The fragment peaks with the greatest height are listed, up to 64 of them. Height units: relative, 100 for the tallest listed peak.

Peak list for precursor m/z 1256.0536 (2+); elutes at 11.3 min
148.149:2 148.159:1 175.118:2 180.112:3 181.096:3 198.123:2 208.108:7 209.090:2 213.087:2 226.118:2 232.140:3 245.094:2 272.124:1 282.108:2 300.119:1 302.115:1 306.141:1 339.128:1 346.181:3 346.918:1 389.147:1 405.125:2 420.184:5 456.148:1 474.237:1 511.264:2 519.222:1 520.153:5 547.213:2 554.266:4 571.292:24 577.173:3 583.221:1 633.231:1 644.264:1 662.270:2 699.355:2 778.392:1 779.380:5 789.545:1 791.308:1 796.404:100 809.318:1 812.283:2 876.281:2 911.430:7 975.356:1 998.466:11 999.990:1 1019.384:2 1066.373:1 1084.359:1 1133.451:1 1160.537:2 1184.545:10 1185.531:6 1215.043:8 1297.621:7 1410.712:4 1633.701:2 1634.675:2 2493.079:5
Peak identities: 175.118 [y1 +R] | 232.140 [y2 +G] | 346.181 [y3 +N] | 474.237 [y4 +Q] | 571.292 [y5 +P] | 699.355 [y6 +Q] | 796.404 [y7 +P] | 911.430 [y8 +D] | 998.466 [y9 +S] | 1184.545 [y10 +W] | 1297.621 [y11 +L] | 1410.712 [y12 +L] | 226.118 [b2 +QP] | 554.266 [y5-NH3] | 779.380 [y7-NH3] | 208.108 [b2-H2O] | 209.090 [b2-NH3] | 306.141 [b3-NH3] | 420.184 [b4-H2O] | 662.270 [b7-NH3] | 809.318 [b8-NH3] | 1084.359 [b10-NH3] | 198.123 [a2] | 213.087 [internal-PD] | 245.094 [internal-PM[+15.9949]] | 282.108 [internal-PDS-H2O] | 300.119 [internal-PDS] | 302.115 [internal-GPM[+15.9949]] | 389.147 [internal-C[+57.0215]DL] | 405.125 [internal-PM[+15.9949]C[+57.0215]] | 520.153 [internal-PM[+15.9949]C[+57.0215]D] | 633.231 [internal-PM[+15.9949]C[+57.0215]DL]
Candidates:
* QPPDSGPM[+15.9949]C[+57.0215]DLLWSDPQPQNGR [0.99]
Monoisotopic mass: 2510.0955 Da | Explained intensity: 78% | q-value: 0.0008 | Observed mass: 2510.093 Da

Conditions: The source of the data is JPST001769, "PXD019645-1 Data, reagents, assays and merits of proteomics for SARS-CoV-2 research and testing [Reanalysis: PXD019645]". Digested with trypsin. The mass spectrometer used for acquisition was Orbitrap Fusion Lumos.